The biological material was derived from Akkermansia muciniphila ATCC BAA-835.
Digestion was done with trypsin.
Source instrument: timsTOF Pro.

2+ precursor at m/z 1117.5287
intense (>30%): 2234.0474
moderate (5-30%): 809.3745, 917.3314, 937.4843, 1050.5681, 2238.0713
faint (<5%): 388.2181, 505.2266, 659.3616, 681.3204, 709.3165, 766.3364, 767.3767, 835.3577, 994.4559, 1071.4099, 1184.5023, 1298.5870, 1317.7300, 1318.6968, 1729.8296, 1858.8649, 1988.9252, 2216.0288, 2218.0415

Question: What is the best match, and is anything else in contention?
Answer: VFEEGFGC(+47.98)PGLIAVHQNPSGK (90%)

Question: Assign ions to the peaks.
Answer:
- y4, 388.2181
- b4, 505.2266
- y13++, 659.3616
- a6, 681.3204
- b6, 709.3165
- b7, 766.3364
- y7, 767.3767
- b8, 917.3314
- y9, 937.4843
- y19++, 994.4559
- y10, 1050.5681
- b10, 1071.4099
- b11, 1184.5023
- y13, 1317.7300
- y17, 1729.8296
- y18, 1858.8649
- precursor, 2234.0474

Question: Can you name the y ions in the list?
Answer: y4, y7, y9, y10, y13, y17, y18 and y19.

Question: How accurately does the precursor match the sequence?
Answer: That is an error of -2.0 ppm, since the calculated m/z is 1117.5310.

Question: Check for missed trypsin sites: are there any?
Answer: No missed sites.